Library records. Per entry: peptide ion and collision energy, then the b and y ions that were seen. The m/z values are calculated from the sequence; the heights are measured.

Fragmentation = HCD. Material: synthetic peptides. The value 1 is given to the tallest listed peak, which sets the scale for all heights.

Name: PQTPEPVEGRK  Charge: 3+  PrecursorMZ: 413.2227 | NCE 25
#1 [180.621,0.02] "y3^2"
#2 [226.119,0.21] "b2"
#3 [245.143,0.03] "y4^2"
#4 [327.166,0.30] "b3"
#5 [343.203,0.93] "y6^2"
#6 [360.235,0.20] "y3"
#7 [407.725,0.02] "y7^2"
#8 [424.219,0.05] "b4"
#9 [456.251,0.17] "y8^2"
#10 [489.278,0.93] "y4"
#11 [506.775,0.41] "y9^2"
#12 [553.262,1.00] "b5"
#13 [570.804,0.07] "y10^2"
#14 [588.346,0.28] "y5"
#15 [650.314,0.03] "b6"
#16 [685.399,0.50] "y6"
#17 [749.383,0.03] "b7"
#18 [814.442,0.02] "y7"
#19 [911.495,0.05] "y8"

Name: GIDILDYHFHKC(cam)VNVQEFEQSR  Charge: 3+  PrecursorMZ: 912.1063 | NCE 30
#1 [171.113,0.30] "b2"
#2 [175.119,0.07] "y1"
#3 [286.140,1.00] "b3"
#4 [390.210,0.07] "y3"
#5 [399.224,0.30] "b4"
#6 [519.252,0.11] "y4"
#7 [666.321,0.33] "y5"
#8 [750.359,0.15] "b12^2"
#9 [762.367,0.22] "y12^2"
#10 [795.363,0.30] "y6"
#11 [799.893,0.04] "b13^2"
#12 [830.897,0.26] "y13^2"
#13 [856.914,0.19] "b14^2"
#14 [904.431,0.33] "y14^2"
#15 [906.448,0.33] "b15^2"
#16 [923.422,0.56] "y7"
#17 [927.457,0.19] "b8"
#18 [972.960,0.37] "y15^2"
#19 [1022.490,0.26] "y8"
#20 [1054.492,0.44] "y16^2"
#21 [1108.533,0.04] "b18^2"
#22 [1112.005,0.48] "y17^2"
#23 [1136.533,0.37] "y9"
#24 [1168.547,0.56] "y18^2"
#25 [1225.089,0.07] "y19^2"
#26 [1235.601,0.11] "y10"
#27 [1282.603,0.37] "y20^2"
#28 [1395.632,0.26] "y11"
#29 [1660.786,0.07] "y13"

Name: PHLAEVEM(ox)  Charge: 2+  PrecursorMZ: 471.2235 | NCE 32
#1 [166.053,1.00] "y1"
#2 [235.119,0.83] "b2"
#3 [295.096,0.09] "y2"
#4 [348.203,0.18] "b3"
#5 [394.164,0.02] "y3"
#6 [419.240,0.14] "b4"
#7 [548.283,0.42] "b5"
#8 [647.351,0.20] "b6"
#9 [776.394,0.09] "b7"

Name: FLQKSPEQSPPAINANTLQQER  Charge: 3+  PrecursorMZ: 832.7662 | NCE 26
#1 [175.119,0.03] "y1"
#2 [261.160,0.06] "b2"
#3 [304.162,0.03] "y2"
#4 [389.218,0.06] "b3"
#5 [432.220,0.06] "y3"
#6 [517.313,0.04] "b4"
#7 [523.269,0.03] "b9^2"
#8 [560.279,0.10] "y4"
#9 [571.796,0.05] "b10^2"
#10 [593.812,0.02] "y10^2"
#11 [604.345,0.08] "b5"
#12 [620.322,0.02] "b11^2"
#13 [655.841,0.08] "b12^2"
#14 [673.363,0.10] "y5"
#15 [677.857,0.04] "y12^2"
#16 [701.398,0.01] "b6"
#17 [712.383,0.04] "b13^2"
#18 [726.384,1.00] "y13^2"
#19 [769.404,0.02] "b14^2"
#20 [769.900,0.08] "y14^2"
#21 [774.410,0.09] "y6"
#22 [804.923,0.04] "b15^2"
#23 [830.441,0.02] "b7"
#24 [888.453,0.17] "y7"
#25 [912.468,0.02] "b17^2"
#26 [946.977,0.03] "y17^2"
#27 [958.499,0.07] "b8"
#28 [959.490,0.17] "y8"
#29 [990.493,0.01] "y18^2"
#30 [1045.531,0.27] "b9"
#31 [1054.540,0.03] "y19^2"
#32 [1073.533,0.31] "y9"
#33 [1118.569,0.02] "y20^2"
#34 [1186.617,0.09] "y10"
#35 [1257.655,0.03] "y11"
#36 [1310.674,0.03] "b12"
#37 [1354.707,0.13] "y12"
#38 [1423.758,0.03] "b13"
#39 [1451.760,0.05] "y13"
#40 [1538.792,0.01] "y14"

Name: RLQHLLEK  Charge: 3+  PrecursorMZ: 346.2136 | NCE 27
#1 [147.113,0.61] "y1"
#2 [268.159,0.55] "b4^2"
#3 [270.192,0.10] "b2"
#4 [276.155,0.22] "y2"
#5 [320.195,0.14] "y5^2"
#6 [324.701,0.64] "b5^2"
#7 [381.243,0.20] "b6^2"
#8 [389.239,0.33] "y3"
#9 [398.251,0.61] "b3"
#10 [445.764,0.17] "b7^2"
#11 [502.324,0.26] "y4"
#12 [535.310,1.00] "b4"
#13 [639.382,0.07] "y5"
#14 [648.394,0.20] "b5"

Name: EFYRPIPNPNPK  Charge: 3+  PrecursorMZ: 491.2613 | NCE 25
#1 [147.113,0.03] "y1"
#2 [228.134,0.04] "y4^2"
#3 [244.166,0.09] "y2"
#4 [277.118,0.01] "b2"
#5 [333.682,0.52] "y6^2"
#6 [347.171,0.01] "b5^2"
#7 [358.208,0.01] "y3"
#8 [455.261,0.42] "y4"
#9 [516.801,0.08] "y9^2"
#10 [569.304,0.15] "y5"
#11 [596.283,0.02] "b4"
#12 [598.333,0.34] "y10^2"
#13 [666.357,1.00] "y6"
#14 [671.867,0.06] "y11^2"
#15 [806.420,0.09] "b6"
#16 [876.494,0.03] "y8"

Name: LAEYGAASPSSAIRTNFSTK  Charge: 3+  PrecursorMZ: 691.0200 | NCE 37
#1 [147.113,0.32] "y1"
#2 [185.128,1.00] "b2"
#3 [248.160,0.23] "y2"
#4 [314.171,0.38] "b3"
#5 [335.193,0.15] "y3"
#6 [477.234,0.02] "b4"
#7 [482.261,0.06] "y4"
#8 [562.807,0.03] "y10^2"
#9 [596.304,0.05] "y5"
#10 [605.293,0.03] "b6"
#11 [606.323,0.07] "y11^2"
#12 [654.849,0.92] "y12^2"
#13 [697.352,0.06] "y6"
#14 [698.365,0.53] "y13^2"
#15 [733.884,0.31] "y14^2"
#16 [769.402,0.14] "y15^2"
#17 [797.913,0.38] "y16^2"
#18 [853.453,0.10] "y7"
#19 [879.444,0.12] "y17^2"
#20 [943.966,0.04] "y18^2"
#21 [966.537,0.08] "y8"
#22 [979.484,0.03] "y19^2"
#23 [1037.574,0.12] "y9"
#24 [1124.606,0.13] "y10"
#25 [1211.638,0.19] "y11"
#26 [1308.691,0.75] "y12"
#27 [1395.723,0.20] "y13"
#28 [1466.760,0.09] "y14"

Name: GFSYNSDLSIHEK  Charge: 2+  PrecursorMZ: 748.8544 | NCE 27
#1 [147.113,0.11] "y1"
#2 [205.097,0.29] "b2"
#3 [276.155,0.16] "y2"
#4 [292.129,0.33] "b3"
#5 [413.214,0.47] "y3"
#6 [464.740,0.03] "y8^2"
#7 [521.762,0.13] "y9^2"
#8 [526.298,0.14] "y4"
#9 [603.293,0.25] "y10^2"
#10 [613.330,0.40] "y5"
#11 [646.810,0.66] "y11^2"
#12 [720.344,0.13] "y12^2"
#13 [726.414,0.22] "y6"
#14 [771.294,0.03] "b7"
#15 [841.441,0.31] "y7"
#16 [928.473,0.75] "y8"
#17 [1042.516,1.00] "y9"
#18 [1205.580,0.36] "y10"
#19 [1221.553,0.05] "b11"
#20 [1292.612,0.44] "y11"
#21 [1350.596,0.04] "b12"

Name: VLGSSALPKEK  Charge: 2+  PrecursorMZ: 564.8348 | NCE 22
#1 [147.113,0.05] "y1"
#2 [213.160,0.55] "b2"
#3 [270.181,0.09] "b3"
#4 [276.155,0.03] "y2"
#5 [357.213,0.07] "b4"
#6 [404.250,0.01] "y3"
#7 [430.248,0.02] "y8^2"
#8 [444.245,0.02] "b5"
#9 [458.759,0.58] "y9^2"
#10 [501.303,0.36] "y4"
#11 [515.301,0.51] "y10^2"
#12 [614.387,0.11] "y5"
#13 [628.366,0.12] "b7"
#14 [685.424,0.12] "y6"
#15 [772.456,0.18] "y7"
#16 [859.488,0.08] "y8"
#17 [916.510,1.00] "y9"
#18 [982.557,0.05] "b10"
#19 [1029.594,0.04] "y10"